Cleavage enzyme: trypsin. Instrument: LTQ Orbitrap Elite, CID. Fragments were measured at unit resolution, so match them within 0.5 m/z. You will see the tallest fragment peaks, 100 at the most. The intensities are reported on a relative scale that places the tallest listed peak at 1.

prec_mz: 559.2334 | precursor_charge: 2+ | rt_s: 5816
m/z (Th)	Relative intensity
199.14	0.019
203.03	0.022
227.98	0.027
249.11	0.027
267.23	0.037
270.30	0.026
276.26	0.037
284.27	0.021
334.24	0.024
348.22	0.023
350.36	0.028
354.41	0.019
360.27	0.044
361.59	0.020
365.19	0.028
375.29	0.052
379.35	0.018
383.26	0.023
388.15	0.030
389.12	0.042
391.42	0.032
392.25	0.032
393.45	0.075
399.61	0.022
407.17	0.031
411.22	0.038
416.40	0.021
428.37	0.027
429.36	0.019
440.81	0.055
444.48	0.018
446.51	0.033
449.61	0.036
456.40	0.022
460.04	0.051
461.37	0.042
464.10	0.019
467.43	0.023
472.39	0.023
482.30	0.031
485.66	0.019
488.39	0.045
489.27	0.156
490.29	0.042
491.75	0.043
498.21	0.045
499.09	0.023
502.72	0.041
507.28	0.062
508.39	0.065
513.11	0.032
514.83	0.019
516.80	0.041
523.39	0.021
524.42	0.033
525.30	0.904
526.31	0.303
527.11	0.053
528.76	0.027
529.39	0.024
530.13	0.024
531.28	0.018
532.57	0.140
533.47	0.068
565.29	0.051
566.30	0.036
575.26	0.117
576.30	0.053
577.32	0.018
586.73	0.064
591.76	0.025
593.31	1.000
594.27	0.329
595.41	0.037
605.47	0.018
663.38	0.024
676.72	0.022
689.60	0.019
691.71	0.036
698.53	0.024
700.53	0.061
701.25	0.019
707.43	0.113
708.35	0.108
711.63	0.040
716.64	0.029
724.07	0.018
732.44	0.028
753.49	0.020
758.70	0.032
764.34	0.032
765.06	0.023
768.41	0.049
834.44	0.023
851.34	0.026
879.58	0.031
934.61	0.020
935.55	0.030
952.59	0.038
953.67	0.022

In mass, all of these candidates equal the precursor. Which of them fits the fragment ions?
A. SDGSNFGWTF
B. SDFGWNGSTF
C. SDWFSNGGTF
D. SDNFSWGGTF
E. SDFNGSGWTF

B

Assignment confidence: very strong
Assignments: 593.31 is b5, 525.30 is y5, 594.27 is b5 iso1, 526.31 is y5 iso1, 575.26 is b5-H2O, 707.43 is b6, 507.28 is y5-H2O, 576.30 is b5-H2O iso1, 768.41 is y7, 389.12 is b4-H2O, 411.22 is y4, 267.23 is y2, 764.34 is b7, 407.17 is b4, 851.34 is b8, 834.44 is b8-NH3, 203.03 is b2